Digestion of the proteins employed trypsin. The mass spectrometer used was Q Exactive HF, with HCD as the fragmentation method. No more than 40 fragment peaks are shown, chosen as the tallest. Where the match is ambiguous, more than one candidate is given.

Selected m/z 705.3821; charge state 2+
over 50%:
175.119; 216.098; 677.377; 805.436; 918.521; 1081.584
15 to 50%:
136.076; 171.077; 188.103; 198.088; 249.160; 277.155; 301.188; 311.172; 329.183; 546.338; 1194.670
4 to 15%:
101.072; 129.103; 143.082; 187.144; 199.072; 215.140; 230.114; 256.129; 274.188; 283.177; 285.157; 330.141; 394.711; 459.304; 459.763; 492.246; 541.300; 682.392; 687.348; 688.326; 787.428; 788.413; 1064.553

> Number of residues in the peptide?
Residues: 11.

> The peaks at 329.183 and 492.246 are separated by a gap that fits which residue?
The observed gap, 163.063, agrees with the residue mass of tyrosine (Y), 163.063.

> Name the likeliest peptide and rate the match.
NTLYLQMSK(cam)VR [good]

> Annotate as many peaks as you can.
immonium Q at 101.072, immonium Y at 136.076, y1 at 175.119, int TL-CO at 187.144, a2 at 188.103, b2-H2O at 198.088, b2-NH3 at 199.072, int TL at 215.140, b2 at 216.098, int LY-CO at 249.160, y2 at 274.188, int LY at 277.155, a3 at 301.188, b3-H2O at 311.172, b3 at 329.183, y6-NH3++ at 394.711, y3 at 459.304, y7++ at 459.763, b4 at 492.246, y8++ at 541.300, y4 at 546.338, y5 at 677.377, y6-H2O at 787.428, y6-NH3 at 788.413, y6 at 805.436, y7 at 918.521, y8-NH3 at 1064.553, y8 at 1081.584, y9 at 1194.670